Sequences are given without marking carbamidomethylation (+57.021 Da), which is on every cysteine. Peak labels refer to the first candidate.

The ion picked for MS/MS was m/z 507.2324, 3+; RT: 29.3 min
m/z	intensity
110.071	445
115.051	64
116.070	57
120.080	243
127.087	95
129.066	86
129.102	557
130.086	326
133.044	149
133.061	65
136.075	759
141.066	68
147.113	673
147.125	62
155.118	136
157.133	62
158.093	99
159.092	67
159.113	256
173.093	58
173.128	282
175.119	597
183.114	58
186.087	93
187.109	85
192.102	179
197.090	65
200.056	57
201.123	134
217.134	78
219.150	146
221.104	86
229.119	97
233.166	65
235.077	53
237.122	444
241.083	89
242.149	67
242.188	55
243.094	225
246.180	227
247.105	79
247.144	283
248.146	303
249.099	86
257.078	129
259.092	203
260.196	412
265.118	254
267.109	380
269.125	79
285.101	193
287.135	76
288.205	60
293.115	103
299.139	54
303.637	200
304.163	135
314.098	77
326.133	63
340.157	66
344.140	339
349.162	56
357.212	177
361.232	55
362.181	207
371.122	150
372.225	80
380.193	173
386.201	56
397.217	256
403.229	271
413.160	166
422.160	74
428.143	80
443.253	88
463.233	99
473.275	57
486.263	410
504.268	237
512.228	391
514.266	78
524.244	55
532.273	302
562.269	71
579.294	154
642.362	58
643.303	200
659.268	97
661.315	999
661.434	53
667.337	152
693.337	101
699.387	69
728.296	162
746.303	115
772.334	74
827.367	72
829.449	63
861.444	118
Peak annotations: 175.12 = y1, 304.16 = y2, 403.23 = y3, 532.27 = y4, 661.32 = y5, 285.10 = b2, 413.16 = b3, 512.23 = b4, 659.27 = b5, 746.30 = b6, 158.09 = y1-NH3, 287.14 = y2-NH3, 386.20 = y3-NH3, 514.27 = y4-H2O, 643.30 = y5-H2O, 221.10 = b2-CH4SO, 349.16 = b3-CH4SO, 728.30 = b6-H2O, 110.07 = imm(H)
Likeliest peptide: M[Oxidation]HQVM[Oxidation]SIEEVER - secure, 99%
PTMs: oxidation on M1 and oxidation on M5
Intensity explained: 26%
Backbone bonds with an ion: 10 of 11
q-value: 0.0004
From protein: Charged multivesicular body protein 6 (CHMP6, Q96FZ7)
Taxon: Homo sapiens
Measured neutral mass: 1518.675 Da
Residues whose order the peaks leave open: M1-H2

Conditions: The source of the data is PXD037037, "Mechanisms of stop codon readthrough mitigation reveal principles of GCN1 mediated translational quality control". Species in the dataset: Caenorhabditis elegans and Homo sapiens. Digestion of the proteins employed trypsin. Spectra were recorded on Q Exactive HF using HCD fragmentation.